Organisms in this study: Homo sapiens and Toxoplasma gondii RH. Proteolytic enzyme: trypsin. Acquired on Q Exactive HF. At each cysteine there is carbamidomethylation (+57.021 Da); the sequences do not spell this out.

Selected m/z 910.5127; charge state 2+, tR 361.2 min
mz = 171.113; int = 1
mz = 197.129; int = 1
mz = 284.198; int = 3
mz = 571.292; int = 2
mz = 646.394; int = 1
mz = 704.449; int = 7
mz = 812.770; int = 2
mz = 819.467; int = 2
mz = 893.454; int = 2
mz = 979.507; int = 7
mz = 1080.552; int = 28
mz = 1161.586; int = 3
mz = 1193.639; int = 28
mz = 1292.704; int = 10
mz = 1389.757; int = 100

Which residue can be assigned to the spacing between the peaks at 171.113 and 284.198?
The distance between the peaks is 113.085, which fits the residue mass of leucine or isoleucine (L/I), 113.084.

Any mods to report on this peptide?
No, there is none to report.

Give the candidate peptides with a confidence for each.
VALFPVLTCDLFLVGR
ID confidence: 99%
Other contenders: none

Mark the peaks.
- 171.11: b2
- 197.13: PV internal
- 284.20: b3
- 571.29: PVLTC internal
- 704.45: y6
- 819.47: y7
- 979.51: y8
- 1080.55: y9
- 1193.64: y10
- 1292.70: y11
- 1389.76: y12

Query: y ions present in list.
y6, y7, y8, y9, y10, y11 and y12.

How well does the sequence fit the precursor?
The m/z calculates to 910.5106, so the error is +2.3 ppm.

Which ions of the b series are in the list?
b2 and b3.